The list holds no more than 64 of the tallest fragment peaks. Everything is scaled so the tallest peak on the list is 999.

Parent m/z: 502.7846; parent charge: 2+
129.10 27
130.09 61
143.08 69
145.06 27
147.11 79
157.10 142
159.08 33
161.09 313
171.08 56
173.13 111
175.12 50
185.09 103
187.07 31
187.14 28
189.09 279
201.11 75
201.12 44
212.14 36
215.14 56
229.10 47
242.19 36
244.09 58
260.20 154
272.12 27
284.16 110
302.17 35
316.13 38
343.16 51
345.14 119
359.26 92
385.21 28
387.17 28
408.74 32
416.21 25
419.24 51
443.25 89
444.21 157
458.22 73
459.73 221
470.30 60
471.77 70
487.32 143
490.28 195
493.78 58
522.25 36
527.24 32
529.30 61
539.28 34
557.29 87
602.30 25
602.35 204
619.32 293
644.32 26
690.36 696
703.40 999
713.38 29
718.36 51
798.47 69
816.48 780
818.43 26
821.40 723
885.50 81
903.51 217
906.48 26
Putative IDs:
- TSLTDQVLK (confidence 99%)
Formula: C43H77N11O16 | Monoisotopic mass: 1003.5550 Da | Share of listed intensity explained: 58% | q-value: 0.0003 | Residues the ladder does not order: none
Annotated peaks:
  147.11 y1
  260.20 y2
  359.26 y3
  487.32 y4
  602.35 y5
  703.40 y6
  816.48 y7
  408.74 y7²⁺
  903.51 y8
  189.09 b2
  302.17 b3
  129.10 y1-H2O
  130.09 y1-NH3
  242.19 y2-H2O
  470.30 y4-NH3
  798.47 y7-H2O
  885.50 y8-H2O
  443.25 y8-H2O²⁺
  171.08 b2-H2O
  284.16 b3-H2O
  385.21 b4-H2O
  161.09 a2
  493.78 p-H2O²⁺
  173.13 SL-CO internal
  187.14 LT-CO internal
  201.12 SL internal
  215.14 LT internal
  244.09 DQ internal
  343.16 DQV internal
  345.14 TDQ internal
  444.21 TDQV internal
  458.22 LTDQ internal
Likely also present: SPMAEAIMR/2 at m/z 503.25, with y1 175.12, b2 185.09, b3 316.13, b4 387.17, y3 419.24, y4 490.28, y5 619.32, y6 690.36, y7 821.40

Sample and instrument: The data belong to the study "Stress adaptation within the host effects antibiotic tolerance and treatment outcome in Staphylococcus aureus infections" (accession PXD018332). Species sampled: Staphylococcus aureus. Experimental condition: extract: insoluble protein fraction, trypsin digest. Digestion protease: trypsin. The mass spectrometer was Q Exactive.